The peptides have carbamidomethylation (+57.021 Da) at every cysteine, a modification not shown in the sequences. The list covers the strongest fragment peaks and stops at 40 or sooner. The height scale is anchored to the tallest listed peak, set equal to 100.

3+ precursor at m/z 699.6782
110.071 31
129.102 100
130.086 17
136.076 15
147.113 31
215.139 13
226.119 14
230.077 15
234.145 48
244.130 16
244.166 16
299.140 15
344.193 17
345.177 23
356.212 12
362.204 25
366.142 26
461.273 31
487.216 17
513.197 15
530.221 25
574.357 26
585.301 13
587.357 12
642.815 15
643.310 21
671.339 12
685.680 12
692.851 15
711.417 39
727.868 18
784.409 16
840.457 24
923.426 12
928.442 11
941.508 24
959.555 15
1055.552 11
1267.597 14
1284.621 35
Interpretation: [Acetyl]-N[Deamidated]DKELAVDNNTEHLVQSK - 98%
Mods: acetylation on the N-terminus and deamidation on N1 | Molecular formula: C87H141N25O35 | Monoisotopic mass: 2096.0022 Da | Precursor error: +5.0 ppm | Matched intensity: 72%
Annotation:
  110.071 imm(H)
  129.102 y1-H2O
  130.086 y1-NH3
  147.113 y1
  230.077 int(DN)
  234.145 y2
  244.130 int(DK)
  344.193 y3-H2O
  345.177 y3-NH3
  356.212 y6^2
  362.204 y3
  461.273 y4
  574.357 y5
  585.301 y10^2
  642.815 y11^2
  643.310 y11^2 M+1
  711.417 y6
  727.868 y13^2
  784.409 y14^2
  840.457 y7
  941.508 y8
  1055.552 y9
  1267.597 y11-NH3
  1284.621 y11

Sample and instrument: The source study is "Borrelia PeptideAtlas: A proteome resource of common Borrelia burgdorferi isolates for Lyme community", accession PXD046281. The sample was obtained from Borreliella burgdorferi. The sample: run type: fraction series; strain: B31-5A4; extract: total proteome, high pH reversed-phase fractionation; fraction: fraction 8.